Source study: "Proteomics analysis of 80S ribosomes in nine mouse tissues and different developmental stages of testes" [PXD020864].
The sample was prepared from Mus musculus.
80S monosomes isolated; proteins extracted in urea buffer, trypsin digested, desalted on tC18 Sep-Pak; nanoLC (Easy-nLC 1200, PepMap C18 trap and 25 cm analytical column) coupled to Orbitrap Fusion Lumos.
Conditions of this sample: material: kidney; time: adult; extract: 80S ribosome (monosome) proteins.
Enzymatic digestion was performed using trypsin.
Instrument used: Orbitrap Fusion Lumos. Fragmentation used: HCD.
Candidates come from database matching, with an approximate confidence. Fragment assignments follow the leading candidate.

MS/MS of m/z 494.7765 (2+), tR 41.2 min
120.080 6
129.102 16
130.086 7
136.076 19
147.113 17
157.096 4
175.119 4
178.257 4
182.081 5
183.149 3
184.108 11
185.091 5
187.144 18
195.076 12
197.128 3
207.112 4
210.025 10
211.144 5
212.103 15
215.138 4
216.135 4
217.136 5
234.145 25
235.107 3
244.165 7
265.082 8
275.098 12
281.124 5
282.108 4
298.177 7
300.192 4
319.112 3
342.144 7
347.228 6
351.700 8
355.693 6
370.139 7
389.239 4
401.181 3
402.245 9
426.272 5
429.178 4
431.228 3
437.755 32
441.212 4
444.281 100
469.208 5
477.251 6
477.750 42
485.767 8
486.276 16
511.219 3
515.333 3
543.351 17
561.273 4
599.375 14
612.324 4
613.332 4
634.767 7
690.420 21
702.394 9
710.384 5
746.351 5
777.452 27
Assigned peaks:
  147.11 y1
  234.15 y2
  347.23 y3
  444.28 y4
  543.35 y5
  690.42 y6
  777.45 y7
  437.76 y8(2+)
  212.10 b2
  129.10 y1-H2O
  130.09 y1-NH3
  216.14 y2-H2O
  426.27 y4-H2O
  195.08 b2-NH3
  281.12 b3-H2O
  282.11 b3-NH3
  429.18 b4-NH3
  184.11 a2
  485.77 parent-H2O(2+)
  157.10 internal PS-CO
  183.15 internal PL-CO
  185.09 internal PS
  197.13 internal VP
  207.11 internal SF-CO
  211.14 internal PL
  235.11 internal SF
  298.18 internal PLS
  431.23 internal PSFV
  120.08 imm(F)
First choice: NPSFVPLSK
Estimated confidence: 0.99
Mods: none | Molecular formula: C46H73N11O13 | Precursor error: -0.5 ppm | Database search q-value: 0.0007 | Measured neutral mass: 987.538 Da | Order not fixed by the main ion series: none